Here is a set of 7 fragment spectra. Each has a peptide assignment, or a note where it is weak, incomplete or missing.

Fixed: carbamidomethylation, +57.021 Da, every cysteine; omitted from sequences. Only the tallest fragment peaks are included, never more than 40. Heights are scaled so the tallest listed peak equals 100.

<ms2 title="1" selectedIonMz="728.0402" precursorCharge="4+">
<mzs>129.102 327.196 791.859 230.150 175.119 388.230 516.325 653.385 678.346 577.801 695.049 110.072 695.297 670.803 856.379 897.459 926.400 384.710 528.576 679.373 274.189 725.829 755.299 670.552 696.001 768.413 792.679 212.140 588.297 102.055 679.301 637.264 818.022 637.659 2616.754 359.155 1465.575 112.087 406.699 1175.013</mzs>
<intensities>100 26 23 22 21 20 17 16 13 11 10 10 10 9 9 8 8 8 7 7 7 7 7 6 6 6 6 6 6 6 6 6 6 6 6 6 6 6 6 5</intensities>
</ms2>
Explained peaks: none
Best match: unidentified

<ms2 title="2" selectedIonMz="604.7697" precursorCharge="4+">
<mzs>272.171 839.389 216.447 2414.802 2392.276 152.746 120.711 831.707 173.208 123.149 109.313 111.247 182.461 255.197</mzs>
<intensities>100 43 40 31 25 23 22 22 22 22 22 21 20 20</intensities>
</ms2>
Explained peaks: none
Best match: no reliable match

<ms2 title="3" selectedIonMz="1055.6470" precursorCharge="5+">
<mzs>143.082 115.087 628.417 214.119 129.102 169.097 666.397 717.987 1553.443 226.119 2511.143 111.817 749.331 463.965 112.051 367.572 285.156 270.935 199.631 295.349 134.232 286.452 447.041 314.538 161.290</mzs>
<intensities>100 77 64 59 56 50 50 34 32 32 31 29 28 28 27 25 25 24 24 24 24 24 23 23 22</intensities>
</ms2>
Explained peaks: none
Best match: unassigned

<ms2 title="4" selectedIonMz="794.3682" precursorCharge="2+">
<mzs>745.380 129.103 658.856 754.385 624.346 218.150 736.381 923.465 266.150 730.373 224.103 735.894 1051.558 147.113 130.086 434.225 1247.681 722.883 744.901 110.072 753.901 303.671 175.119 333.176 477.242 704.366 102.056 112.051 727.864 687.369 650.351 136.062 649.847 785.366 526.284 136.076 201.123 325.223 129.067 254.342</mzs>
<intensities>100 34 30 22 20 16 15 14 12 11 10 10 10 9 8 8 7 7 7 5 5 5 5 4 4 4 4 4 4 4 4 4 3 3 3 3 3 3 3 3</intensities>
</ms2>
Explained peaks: none
Best match: no peptide assigned

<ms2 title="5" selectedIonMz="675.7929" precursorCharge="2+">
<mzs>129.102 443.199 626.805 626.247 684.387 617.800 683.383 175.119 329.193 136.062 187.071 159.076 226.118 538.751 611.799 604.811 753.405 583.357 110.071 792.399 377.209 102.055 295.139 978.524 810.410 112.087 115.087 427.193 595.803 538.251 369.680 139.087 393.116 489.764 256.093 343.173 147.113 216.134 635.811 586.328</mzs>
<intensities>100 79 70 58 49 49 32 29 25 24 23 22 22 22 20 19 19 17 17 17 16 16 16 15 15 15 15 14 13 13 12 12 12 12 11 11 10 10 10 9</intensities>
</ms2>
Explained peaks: none
Best match: unassigned

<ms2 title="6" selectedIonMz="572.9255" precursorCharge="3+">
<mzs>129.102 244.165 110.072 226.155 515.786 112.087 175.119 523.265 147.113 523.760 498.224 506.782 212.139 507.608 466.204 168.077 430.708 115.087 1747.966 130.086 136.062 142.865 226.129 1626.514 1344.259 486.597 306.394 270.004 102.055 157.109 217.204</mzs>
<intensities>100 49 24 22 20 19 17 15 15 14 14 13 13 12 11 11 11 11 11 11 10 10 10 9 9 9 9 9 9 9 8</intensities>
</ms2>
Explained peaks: none
Best match: not identified

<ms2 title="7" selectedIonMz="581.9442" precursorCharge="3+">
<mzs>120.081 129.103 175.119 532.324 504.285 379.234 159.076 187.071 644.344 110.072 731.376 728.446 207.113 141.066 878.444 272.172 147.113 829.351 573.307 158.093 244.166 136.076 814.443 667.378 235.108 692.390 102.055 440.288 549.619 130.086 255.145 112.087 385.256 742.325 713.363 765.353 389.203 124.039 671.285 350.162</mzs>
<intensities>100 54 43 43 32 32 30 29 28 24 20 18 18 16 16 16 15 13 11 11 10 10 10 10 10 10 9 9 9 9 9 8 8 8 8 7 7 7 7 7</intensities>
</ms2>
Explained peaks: none
Best match: no confident match

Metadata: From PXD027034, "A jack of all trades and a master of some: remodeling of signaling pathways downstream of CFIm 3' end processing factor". The origin of the sample is Homo sapiens. MS/MS acquired on Q Exactive HF.